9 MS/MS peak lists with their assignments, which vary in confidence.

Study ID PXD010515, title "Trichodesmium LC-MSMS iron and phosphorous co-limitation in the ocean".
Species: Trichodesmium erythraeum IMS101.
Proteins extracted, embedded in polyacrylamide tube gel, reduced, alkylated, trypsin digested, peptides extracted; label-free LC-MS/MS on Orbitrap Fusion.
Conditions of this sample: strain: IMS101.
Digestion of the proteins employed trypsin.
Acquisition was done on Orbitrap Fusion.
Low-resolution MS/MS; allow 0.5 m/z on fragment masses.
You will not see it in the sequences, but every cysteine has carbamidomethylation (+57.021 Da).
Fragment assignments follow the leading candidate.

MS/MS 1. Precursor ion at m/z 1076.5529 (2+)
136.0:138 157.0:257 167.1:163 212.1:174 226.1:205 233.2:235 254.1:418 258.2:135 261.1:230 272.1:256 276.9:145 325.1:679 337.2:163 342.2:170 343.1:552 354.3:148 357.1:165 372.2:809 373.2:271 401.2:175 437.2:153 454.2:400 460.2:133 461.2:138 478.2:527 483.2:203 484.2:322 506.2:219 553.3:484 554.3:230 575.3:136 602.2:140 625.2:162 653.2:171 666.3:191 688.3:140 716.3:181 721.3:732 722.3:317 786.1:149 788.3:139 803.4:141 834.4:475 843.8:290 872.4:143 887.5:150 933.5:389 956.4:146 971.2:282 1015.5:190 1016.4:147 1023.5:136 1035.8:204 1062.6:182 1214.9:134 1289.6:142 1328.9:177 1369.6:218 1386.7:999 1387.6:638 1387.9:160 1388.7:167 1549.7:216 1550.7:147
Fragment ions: y12+ at 1386.7, y3+ at 372.2, y6+ at 721.3, y12+ isotope at 1387.6, y7+ at 834.4, y8+ at 933.5, y4-NH3+ at 484.2, y6+ isotope at 722.3, y3+ isotope at 373.2, a2+ at 233.2, b2+ at 261.1, y13+ at 1549.7, y4-H2O+ at 483.2, y9+ at 1062.6, y3-H2O+ at 354.3, y13+ isotope at 1550.7, y11+ at 1289.6, imm(Y) at 136.0, a6+ at 575.3
Putative peptide: IFPSSAYPNLEVIGYEPQK
Posterior probability: 99%

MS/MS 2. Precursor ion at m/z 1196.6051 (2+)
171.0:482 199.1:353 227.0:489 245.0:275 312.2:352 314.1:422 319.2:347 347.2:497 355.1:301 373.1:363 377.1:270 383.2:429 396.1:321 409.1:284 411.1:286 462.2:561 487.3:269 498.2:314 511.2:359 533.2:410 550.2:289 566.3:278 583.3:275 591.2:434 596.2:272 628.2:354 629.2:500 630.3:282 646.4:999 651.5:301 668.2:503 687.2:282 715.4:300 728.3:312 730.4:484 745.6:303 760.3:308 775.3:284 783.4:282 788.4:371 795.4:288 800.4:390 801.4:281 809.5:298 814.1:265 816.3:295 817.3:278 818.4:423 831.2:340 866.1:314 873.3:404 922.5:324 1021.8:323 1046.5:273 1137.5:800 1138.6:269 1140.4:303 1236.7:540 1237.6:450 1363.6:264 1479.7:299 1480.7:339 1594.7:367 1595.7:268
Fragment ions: y6+ at 646.4, y10+ at 1137.5, y4+ at 462.2, y11+ at 1236.7, b7-NH3+ at 668.2, y3+ at 347.2, b2+ at 171.0, y11+ isotope at 1237.6, y5+ at 533.2, y14+ at 1594.7, b5+ at 511.2, y13+ isotope at 1480.7, y8+ at 922.5, y13+ at 1479.7, y10+ isotope at 1138.6, y14+ isotope at 1595.7
Putative peptide: GLNPESSIDGWVTNYILADSIK
Posterior probability: 99%

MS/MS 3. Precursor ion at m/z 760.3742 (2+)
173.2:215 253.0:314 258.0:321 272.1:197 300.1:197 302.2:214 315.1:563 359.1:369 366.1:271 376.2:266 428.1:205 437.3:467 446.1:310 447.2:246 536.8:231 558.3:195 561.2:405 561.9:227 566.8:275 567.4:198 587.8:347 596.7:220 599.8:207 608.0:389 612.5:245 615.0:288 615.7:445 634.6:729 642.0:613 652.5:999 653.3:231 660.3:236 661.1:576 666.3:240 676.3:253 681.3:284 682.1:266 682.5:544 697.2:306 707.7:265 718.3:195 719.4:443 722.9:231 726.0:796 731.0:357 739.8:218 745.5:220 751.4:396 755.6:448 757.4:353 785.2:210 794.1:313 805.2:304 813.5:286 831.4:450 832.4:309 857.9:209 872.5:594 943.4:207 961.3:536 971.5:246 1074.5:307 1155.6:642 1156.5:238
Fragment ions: b3+ at 315.1, y8+ at 961.3, precursor-H2O++ at 751.4, b4+ at 446.1, y7+ at 832.4, y9+ at 1074.5, y3+ at 376.2, y11++ or a6+ at 660.3, a2+ at 173.2, y8-H2O+ at 943.4, b4-H2O+ at 428.1, y5-H2O+ at 558.3
Putative peptide: SLNMIEQQEATQK
Posterior probability: 99%

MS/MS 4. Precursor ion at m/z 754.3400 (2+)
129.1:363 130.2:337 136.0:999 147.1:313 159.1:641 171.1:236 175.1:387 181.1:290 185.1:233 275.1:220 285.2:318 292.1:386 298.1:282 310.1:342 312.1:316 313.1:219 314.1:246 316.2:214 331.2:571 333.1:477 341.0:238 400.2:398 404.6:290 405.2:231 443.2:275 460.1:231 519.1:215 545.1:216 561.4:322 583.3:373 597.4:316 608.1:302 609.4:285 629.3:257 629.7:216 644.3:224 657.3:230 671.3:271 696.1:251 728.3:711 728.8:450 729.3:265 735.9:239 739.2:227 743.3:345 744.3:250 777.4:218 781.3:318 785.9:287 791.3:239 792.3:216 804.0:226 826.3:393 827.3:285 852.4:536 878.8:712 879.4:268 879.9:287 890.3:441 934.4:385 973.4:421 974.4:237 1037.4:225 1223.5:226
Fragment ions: imm(Y) at 136.0, imm(W) at 159.1, y7+ at 890.3, y2-H2O+ at 292.1, y5+ at 583.3, y1-H2O+ at 129.1, y6+ at 743.3, y2+ at 310.1, b3+ at 285.2, y1+ at 147.1, a4+ at 443.2, b2+ at 171.1, y9+ at 1223.5, y8+ at 1037.4, y8++ at 519.1
Putative peptide: IGNWFM(+15.99)CSSVYK
Posterior probability: 99%

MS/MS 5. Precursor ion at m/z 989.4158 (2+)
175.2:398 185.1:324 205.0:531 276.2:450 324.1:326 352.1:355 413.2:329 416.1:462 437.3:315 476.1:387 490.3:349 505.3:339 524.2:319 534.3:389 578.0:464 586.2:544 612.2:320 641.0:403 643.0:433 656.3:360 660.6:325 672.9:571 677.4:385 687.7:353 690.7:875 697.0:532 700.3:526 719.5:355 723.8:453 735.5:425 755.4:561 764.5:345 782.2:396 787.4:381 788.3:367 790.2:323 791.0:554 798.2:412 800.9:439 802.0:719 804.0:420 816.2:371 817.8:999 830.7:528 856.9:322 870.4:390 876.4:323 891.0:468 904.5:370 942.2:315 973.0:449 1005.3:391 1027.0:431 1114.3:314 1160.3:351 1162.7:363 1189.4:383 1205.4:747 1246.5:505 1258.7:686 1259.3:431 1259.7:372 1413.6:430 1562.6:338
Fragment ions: b2+ at 205.0, y2+ at 276.2, b7+ at 816.2, y11+ at 1162.7, b3+ at 352.1, a3+ at 324.1
Putative peptide: M(+15.99)GFTTDM(+15.99)GENDIIMGGEK
Posterior probability: 55%
Competing matches: anything else (45%)

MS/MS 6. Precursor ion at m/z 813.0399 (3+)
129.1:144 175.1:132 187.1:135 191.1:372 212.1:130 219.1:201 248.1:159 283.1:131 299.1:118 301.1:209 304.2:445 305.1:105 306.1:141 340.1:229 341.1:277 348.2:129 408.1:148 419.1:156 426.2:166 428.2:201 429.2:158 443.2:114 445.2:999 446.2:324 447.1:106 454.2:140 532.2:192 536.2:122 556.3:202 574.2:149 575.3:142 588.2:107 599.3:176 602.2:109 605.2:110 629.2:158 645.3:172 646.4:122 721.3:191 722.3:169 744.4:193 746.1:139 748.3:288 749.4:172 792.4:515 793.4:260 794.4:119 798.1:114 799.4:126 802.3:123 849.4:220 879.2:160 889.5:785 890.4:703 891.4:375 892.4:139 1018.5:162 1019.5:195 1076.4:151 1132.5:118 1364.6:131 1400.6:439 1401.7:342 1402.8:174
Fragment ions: y4+ at 445.2, y7+ at 792.4, y8+ at 891.4, y4+ isotope at 446.2, b4-NH3+ at 341.1, y7+ isotope at 793.4, b4-H2O+ at 340.1, b17-H2O++ at 849.4, b3+ at 301.1, y5-H2O+ at 556.3, y4-NH3+ at 428.2, y9+ at 1019.5, y6+ at 721.3, y10+ at 1076.4, y5+ at 574.2, y1-H2O+ at 129.1, b5-NH3+ at 454.2, y8+ isotope at 892.4, b2+ at 187.1, y13-NH3+ at 1364.6, b3-H2O+ at 283.1, y3+ at 348.2, a5+ at 443.2
Putative peptide: EGNGLFNGEHSAFGQVAFEPNSK isolated at M+1
Posterior probability: 90%

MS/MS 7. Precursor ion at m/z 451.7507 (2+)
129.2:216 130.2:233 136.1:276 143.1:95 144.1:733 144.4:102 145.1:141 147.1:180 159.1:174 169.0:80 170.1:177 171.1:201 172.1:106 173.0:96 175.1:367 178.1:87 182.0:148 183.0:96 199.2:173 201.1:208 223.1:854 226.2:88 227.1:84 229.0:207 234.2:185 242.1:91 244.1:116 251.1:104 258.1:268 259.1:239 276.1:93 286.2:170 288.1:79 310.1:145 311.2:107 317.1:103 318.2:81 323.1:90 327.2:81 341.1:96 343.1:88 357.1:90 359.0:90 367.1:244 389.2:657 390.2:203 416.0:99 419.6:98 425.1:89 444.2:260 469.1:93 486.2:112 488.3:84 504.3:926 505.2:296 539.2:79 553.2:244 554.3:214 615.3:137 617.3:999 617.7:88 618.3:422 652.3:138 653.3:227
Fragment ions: y5+ at 617.3, y4+ at 504.3, y3+ at 389.2, y1+ at 175.1, y4+ isotope at 505.2, a3+ or y2-H2O+ at 258.1, y3+ isotope at 390.2, b3+ at 286.2, y2+ at 276.1
Putative peptide: DGIIDITR
Posterior probability: 99%

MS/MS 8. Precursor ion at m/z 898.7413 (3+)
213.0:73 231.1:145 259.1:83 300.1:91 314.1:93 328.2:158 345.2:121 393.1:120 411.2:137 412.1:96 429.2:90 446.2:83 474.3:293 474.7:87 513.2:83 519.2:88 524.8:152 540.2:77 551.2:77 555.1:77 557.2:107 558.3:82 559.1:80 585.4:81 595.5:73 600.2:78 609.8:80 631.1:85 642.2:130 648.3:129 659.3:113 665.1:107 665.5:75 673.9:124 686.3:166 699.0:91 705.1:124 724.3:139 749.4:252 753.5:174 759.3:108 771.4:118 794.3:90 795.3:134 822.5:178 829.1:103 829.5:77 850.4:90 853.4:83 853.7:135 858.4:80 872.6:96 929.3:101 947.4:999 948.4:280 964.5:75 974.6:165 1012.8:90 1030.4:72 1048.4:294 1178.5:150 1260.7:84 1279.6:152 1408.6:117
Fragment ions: y9+ or b9+ at 947.4, y10+ at 1048.4, y4+ or y9++ at 474.3, y3-NH3+ at 328.2, y10++ at 524.8, a2+ at 231.1, y6+ at 648.3, y3+ at 345.2, b6-NH3+ at 659.3, b7-H2O+ or b15++ at 759.3, b5-H2O+ at 557.2, b9-H2O+ or y9-H2O+ at 929.3, y8+ at 850.4, y15-H2O++ at 794.3, b4-H2O+ at 429.2, b2+ at 259.1, b8-H2O+ at 858.4, y10-H2O+ at 1030.4
Putative peptide: EESTQTTVAAAPTETETPSDSSETPK
Posterior probability: 90%

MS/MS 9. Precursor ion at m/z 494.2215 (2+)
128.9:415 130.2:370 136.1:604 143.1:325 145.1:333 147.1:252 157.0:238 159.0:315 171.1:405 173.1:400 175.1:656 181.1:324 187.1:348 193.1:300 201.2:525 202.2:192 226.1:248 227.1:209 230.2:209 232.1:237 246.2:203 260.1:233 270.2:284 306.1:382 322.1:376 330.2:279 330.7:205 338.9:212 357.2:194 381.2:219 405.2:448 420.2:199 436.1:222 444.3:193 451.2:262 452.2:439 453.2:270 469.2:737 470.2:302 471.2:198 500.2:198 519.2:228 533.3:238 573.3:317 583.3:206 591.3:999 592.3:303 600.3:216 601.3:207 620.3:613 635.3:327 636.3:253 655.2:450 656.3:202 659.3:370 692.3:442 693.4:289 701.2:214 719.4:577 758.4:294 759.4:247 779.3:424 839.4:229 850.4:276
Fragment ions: y3+ at 469.2, y1+ at 175.1, y4+ at 655.2, y2+ at 322.1, b2+ at 145.1, imm(W) at 159.0, y3+ isotope at 470.2, y3-H2O+ at 451.2, y1-H2O+ at 157.0, b3+ at 232.1, b5+ at 519.2, y4+ isotope at 656.3
Putative peptide: SGSTWFM(+15.99)R
Posterior probability: 90%